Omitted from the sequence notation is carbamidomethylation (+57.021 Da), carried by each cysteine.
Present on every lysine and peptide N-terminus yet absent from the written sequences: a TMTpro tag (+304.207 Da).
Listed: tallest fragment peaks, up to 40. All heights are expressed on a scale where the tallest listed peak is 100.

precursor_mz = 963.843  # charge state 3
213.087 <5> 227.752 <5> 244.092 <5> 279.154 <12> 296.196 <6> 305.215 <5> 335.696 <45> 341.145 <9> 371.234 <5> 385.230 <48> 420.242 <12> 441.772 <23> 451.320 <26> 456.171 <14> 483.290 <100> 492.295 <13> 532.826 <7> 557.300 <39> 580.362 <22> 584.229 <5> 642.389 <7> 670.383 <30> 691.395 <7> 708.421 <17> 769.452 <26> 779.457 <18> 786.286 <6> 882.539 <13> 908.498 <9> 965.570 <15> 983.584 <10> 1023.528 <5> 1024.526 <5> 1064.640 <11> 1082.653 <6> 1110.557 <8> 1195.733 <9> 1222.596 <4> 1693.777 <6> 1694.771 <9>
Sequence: DHIVLTVLPDQDQSDEAQEK with an M+1 precursor (good)
Elemental formula: C112[13C]14H204N28[15N]4O44
Explained intensity: 96%
Backbone bonds with an ion: 15 of 19
Protein: Ribosomal oxygenase 2 (RIOX2, Q8IUF8)
Taxon: Homo sapiens
Measured neutral mass: 2888.507 Da (M+1 peak)
Order taken from the database: P9-Q13
Identified fragments:
213.087  int PD
244.092  int DQ
279.154  b2++
305.215  cleaved tag
335.696  b3++
341.145  int PDQ
385.230  b4++
420.242  b1
441.772  b5++
451.320  y1
456.171  int PDQD
483.290  b6-H2O++
492.295  b6++
532.826  b7-H2O++
557.300  b2
580.362  y2
584.229  int PDQDQ
642.389  a3
670.383  b3
691.395  y3-NH3
708.421  y3
769.452  b4
779.457  y4
882.539  b5
908.498  y5
965.570  b6-H2O
983.584  b6
1023.528  y6
1024.526  y6 isotope
1064.640  b7-H2O
1082.653  b7
1110.557  y7
1195.733  b8
1693.777  y12
1694.771  y12 isotope

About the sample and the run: The sample was obtained from Homo sapiens. Digest: trypsin. The technique used to fragment the peptides was HCD.